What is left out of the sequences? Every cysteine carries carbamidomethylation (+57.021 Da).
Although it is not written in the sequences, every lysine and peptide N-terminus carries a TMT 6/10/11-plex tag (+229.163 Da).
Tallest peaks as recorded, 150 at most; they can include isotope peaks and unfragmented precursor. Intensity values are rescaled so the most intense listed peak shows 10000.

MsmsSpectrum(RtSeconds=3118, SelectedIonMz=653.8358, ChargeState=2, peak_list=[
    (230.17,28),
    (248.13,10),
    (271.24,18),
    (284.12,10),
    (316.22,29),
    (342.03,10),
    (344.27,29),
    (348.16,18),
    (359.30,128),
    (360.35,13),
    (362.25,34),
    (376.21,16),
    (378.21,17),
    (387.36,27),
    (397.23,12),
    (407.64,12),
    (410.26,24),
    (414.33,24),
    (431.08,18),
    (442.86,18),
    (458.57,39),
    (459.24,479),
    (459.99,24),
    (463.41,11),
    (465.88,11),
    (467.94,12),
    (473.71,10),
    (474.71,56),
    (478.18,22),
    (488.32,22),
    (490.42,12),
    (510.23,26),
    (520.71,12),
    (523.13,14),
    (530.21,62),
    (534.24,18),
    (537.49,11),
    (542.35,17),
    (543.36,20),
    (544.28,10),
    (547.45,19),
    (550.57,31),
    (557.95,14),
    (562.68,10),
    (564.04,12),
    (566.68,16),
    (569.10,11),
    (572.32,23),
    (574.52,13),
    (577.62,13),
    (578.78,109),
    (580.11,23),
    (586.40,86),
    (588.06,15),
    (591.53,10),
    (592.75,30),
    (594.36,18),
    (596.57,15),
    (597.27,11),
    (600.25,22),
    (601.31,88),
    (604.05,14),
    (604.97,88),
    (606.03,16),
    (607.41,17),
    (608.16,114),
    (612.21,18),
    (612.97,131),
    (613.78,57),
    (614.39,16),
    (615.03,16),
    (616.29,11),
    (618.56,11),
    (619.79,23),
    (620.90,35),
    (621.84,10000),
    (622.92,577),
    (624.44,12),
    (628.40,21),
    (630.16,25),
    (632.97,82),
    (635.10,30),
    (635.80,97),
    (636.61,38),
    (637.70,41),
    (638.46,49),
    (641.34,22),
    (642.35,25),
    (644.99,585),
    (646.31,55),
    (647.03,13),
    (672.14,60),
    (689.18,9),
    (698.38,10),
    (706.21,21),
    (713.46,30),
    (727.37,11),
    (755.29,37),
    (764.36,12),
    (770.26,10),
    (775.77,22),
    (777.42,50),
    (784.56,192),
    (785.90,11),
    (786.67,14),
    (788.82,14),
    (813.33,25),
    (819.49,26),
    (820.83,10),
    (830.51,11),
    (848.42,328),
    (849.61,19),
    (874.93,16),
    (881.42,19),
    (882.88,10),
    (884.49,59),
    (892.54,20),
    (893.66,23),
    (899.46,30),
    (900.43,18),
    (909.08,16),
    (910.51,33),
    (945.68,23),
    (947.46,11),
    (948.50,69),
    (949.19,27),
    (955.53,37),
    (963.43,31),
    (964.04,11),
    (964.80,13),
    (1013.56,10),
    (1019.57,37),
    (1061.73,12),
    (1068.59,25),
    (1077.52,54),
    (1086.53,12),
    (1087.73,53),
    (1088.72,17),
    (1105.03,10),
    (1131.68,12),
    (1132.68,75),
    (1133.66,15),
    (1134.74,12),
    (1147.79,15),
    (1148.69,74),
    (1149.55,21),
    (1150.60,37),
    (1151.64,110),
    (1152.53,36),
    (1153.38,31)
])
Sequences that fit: {"NDAAAM[+15.9949]EALR": "weak"}
Neutral mass: 1305.657 Da
Matched peaks: 644.99 (precursor-H2O(2+)); 459.24 (b2); 848.42 (y8); 849.61 (y8+i)

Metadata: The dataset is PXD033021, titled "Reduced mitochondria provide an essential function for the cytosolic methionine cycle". Sample from Paratrimastix pyriformis. The sample: material: cells; tmt channels: differential centrifugation subcellular fractions (LOPIT). Enzyme used for proteolysis: trypsin. Spectra were acquired by CID fragmentation; the instrument was Orbitrap Fusion. Fragment tolerance: 0.5 m/z.